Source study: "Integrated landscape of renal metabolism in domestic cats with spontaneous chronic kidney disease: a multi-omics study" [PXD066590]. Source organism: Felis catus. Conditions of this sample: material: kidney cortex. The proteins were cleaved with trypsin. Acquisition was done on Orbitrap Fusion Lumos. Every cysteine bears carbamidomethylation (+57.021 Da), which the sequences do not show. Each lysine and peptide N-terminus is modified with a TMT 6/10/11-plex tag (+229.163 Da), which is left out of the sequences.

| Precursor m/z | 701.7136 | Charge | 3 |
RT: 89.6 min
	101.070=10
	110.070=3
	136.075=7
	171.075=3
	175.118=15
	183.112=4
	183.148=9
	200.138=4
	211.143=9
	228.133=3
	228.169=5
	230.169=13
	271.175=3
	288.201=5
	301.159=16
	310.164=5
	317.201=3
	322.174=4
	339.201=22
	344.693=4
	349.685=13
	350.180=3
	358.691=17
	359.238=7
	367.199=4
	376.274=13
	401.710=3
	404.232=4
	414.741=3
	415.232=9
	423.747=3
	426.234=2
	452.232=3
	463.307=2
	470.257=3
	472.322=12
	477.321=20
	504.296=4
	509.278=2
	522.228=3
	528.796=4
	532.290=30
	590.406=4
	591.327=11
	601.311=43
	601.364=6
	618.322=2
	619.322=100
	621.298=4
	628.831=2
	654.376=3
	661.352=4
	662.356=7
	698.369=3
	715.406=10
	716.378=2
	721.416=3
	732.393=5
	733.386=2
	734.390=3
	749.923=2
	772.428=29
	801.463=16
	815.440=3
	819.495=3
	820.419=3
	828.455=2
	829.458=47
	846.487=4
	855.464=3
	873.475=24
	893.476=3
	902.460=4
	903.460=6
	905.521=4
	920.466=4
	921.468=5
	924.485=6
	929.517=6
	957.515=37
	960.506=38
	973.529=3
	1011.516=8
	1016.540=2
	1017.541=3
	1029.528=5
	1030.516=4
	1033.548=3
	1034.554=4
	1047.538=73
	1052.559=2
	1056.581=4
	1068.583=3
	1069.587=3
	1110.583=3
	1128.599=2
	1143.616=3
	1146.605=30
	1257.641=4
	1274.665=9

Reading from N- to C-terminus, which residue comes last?
Arginine, symbol R.

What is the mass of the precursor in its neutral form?
Computed: 2102.119 Da. Method: (m/z − 1.00728) × 3.

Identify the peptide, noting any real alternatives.
SSQSPLQVSSTGNELAIR
Certainty: 0.99

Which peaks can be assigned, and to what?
{"175.118": "y1", "288.201": "y2", "359.238": "y3", "472.322": "y4", "601.364": "y5", "715.406": "y6", "772.428": "y7", "873.475": "y8", "960.506": "y9", "1047.538": "y10", "1146.605": "y11", "1274.665": "y12", "317.201": "b1", "404.232": "b2", "532.290": "b3", "619.322": "b4", "716.378": "b5", "829.458": "b6", "957.515": "b7", "1056.581": "b8", "1143.616": "b9", "271.175": "y2-NH3", "855.464": "y8-H2O", "1029.528": "y10-H2O", "1030.516": "y10-NH3", "1128.599": "y11-H2O", "1257.641": "y12-NH3", "628.831": "y12-H2O^2", "734.390": "y14-NH3^2", "601.311": "b4-H2O", "698.369": "b5-H2O", "504.296": "a3", "591.327": "a4", "801.463": "a6", "929.517": "a7", "183.148": "PL-CO internal", "200.138": "QV-CO internal", "211.143": "PL internal", "228.133": "QV internal", "339.201": "PLQ internal", "426.234": "QSPL internal", "101.070": "imm Q", "230.169": "whole tag"}

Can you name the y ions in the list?
y1, y2, y3, y4, y5, y6, y7, y8, y9, y10, y11 and y12.

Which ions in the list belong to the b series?
b1, b2, b3, b4, b5, b6, b7, b8 and b9.

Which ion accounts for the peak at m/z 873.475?
m/z 873.475 is labelled y8, which refers to the last 8 residues (TGNELAIR), charge 1+.